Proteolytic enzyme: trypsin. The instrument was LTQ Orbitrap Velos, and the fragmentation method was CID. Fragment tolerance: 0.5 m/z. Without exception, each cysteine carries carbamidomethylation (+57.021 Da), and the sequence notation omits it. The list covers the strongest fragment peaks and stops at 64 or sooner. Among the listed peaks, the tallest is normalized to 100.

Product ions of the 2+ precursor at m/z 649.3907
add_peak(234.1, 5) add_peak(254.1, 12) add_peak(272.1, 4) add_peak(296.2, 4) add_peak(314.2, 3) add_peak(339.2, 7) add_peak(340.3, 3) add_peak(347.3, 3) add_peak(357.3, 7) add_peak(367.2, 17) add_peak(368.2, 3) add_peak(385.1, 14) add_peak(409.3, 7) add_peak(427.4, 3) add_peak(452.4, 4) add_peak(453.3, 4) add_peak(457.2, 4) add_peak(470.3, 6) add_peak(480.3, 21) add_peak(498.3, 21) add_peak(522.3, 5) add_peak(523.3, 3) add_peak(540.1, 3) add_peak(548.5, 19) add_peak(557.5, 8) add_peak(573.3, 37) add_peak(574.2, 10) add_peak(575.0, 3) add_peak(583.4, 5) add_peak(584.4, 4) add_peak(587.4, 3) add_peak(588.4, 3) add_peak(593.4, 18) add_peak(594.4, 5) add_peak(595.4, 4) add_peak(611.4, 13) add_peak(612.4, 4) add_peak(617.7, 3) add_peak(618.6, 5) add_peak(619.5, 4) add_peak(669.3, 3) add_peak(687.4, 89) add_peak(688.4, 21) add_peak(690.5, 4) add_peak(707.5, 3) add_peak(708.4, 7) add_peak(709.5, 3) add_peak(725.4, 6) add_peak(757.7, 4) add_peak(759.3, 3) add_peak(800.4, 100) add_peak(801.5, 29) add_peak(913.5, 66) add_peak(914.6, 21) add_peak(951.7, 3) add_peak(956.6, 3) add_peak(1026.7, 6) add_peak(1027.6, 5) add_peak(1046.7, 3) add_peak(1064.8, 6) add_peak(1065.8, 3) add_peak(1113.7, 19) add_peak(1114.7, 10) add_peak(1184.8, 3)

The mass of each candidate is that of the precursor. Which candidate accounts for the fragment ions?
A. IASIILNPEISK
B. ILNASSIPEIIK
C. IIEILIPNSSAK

IASIILNPEISK (A). Matched ions (b and y): 18 for A, 1 for B and 1 for C.

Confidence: confident
Interpreted peaks: y7 (800.4), y6 (687.4), y8 (913.5), y5 (573.3), y7 M+1 (801.5), y8 M+1 (914.6), y6 M+1 (688.4), b5-H2O (480.3), b5 (498.3), y10 (1113.7), y10-H2O^2+ (548.5), b6-H2O (593.4), b4-H2O (367.2), b4 (385.1), b6 (611.4), b3-H2O (254.1), y5 M+1 (574.2), y10 M+1 (1114.7), y10^2+ (557.5), a4 (357.3), b7-NH3 (708.4), b10 (1064.8), a5 (470.3), y9 (1026.7), b7 (725.4), b6-H2O M+1 (594.4), y2 (234.1), a6 (583.4), b3 (272.1), b6 M+1 (612.4), y11 (1184.8), y3 (347.3), y6-H2O (669.3), b7-NH3 M+1 (709.5), b10 M+1 (1065.8), b7-H2O (707.5), b9 (951.7), b10-H2O (1046.7)